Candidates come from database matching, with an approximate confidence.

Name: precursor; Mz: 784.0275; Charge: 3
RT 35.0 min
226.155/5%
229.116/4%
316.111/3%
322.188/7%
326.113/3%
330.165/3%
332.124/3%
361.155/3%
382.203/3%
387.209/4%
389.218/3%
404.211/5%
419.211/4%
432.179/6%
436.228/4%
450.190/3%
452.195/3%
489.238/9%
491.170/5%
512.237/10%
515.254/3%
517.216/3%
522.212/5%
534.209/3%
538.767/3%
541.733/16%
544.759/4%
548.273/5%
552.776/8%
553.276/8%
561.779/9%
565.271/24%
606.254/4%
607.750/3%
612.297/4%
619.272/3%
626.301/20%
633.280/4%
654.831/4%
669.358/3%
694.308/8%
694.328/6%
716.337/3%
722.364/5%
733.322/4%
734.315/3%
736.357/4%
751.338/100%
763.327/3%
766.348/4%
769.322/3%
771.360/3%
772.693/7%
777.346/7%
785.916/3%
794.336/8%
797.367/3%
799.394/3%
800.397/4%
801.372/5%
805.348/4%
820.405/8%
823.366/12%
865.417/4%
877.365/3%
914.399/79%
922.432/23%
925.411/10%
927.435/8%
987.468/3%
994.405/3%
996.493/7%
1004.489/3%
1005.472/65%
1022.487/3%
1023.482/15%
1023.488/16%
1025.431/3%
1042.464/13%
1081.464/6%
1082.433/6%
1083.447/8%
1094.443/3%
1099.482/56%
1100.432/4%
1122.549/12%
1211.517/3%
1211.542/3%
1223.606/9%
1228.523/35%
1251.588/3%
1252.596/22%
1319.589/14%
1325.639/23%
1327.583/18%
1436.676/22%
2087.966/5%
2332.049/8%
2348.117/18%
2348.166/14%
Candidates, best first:
- KPYN(+0.98)DFGVTVEGQYGEENFR: 95%
Modified residues: deamidation on N4
Theoretical neutral mass: 2349.0550 Da
Cleavages seen: 16 of 19
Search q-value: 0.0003
Protein: TonB-dependent receptor (CCNA_00210, A0A0H3C4Q2)
Protein positions: 169-188
Taxon: Caulobacter vibrioides
Marked peaks: 226.155 b2 | 322.188 y2 | 330.165 TVE internal | 389.218 b3 | 419.211 y3-NH3 | 436.228 y3 | 512.237 b9++ | 541.733 y9-NH3++ | 552.776 b10-H2O++ | 553.276 b10-H2O++ isotope | 561.779 b10++ | 565.271 y4 | 606.254 y10-NH3++ | 619.272 b5 | 626.301 b11++ | 694.308 y5 | 733.322 y6-H2O | 734.315 y6-NH3 | 751.338 y6 | 766.348 b6 | 805.348 b7-H2O | 823.366 b7 | 914.399 y7 | 922.432 b8 | 1005.472 b9-H2O | 1023.482 b9 | 1025.431 y8-NH3 | 1042.464 y8 | 1081.464 y9-H2O | 1099.482 y9 | 1122.549 b10 | 1228.523 y10 | 1251.588 b11 | 1327.583 y11 | 1436.676 b13

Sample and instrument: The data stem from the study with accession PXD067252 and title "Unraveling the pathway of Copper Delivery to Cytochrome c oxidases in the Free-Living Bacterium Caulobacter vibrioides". This sample is of Caulobacter vibrioides NA1000 origin. Sample conditions: strain: NA1000; material: whole cells. Peptides were generated by digestion with trypsin. What were the spectra measured on? timsTOF Pro.